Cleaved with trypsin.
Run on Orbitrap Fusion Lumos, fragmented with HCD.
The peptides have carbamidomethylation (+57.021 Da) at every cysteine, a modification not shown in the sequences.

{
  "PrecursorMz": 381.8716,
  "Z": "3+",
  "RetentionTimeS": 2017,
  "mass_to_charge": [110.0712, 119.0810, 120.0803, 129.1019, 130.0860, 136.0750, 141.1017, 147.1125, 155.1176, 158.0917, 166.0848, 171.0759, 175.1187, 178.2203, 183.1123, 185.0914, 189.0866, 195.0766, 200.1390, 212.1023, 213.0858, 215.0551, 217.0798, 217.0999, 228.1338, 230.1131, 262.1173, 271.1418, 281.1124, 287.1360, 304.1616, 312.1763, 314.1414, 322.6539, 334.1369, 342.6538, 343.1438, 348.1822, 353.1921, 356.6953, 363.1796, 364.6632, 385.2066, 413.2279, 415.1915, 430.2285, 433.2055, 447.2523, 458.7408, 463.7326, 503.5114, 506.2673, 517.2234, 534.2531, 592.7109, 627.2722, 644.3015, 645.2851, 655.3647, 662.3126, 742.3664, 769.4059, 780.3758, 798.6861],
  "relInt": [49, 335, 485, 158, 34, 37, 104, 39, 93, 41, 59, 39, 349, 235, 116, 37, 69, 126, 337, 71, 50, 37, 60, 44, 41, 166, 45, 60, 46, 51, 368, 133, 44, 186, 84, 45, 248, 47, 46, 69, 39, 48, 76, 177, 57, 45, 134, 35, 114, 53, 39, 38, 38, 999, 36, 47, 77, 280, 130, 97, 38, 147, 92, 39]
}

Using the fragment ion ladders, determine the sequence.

Taking the precursor at m/z 381.8716 with its charge of 3+, we get a neutral mass of 1142.593 Da.

The y series goes from the C-terminus, and its starting value is water plus a proton (19.018):
y1 175.1187: +156.1009 = R
y2 312.1763: +137.0576 = H
y3 413.2279: +101.0516 = T
y? 655.3647: +242.1368 = a gap that fits E + L/I, or K + N (order open)
y? 769.4059: +114.0412 = N
From the final y ion to the full peptide (MH+): 374.19 = unidentified residues

Combined: [gap 374.19]N[gap 242.1368]THR. These steps give only the mass of each gap.

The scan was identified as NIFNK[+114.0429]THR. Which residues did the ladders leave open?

Gap 374.19 -> NIF (374.195)
Gap 242.1368 -> K[+114.0429] (242.138)
Total: 1142.594 Da calculated, 1142.593 Da from the precursor.

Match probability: 0.99
Peak labels:
- y1, 175.12
- y2, 312.18
- y3, 413.23
- y4, 655.36
- y5, 769.41
- y5 2+, 385.21
- y6 2+, 458.74
- b2, 228.13
- y1-NH3, 158.09
- a2, 200.14
- Imm-H, 110.07
- Imm-F, 120.08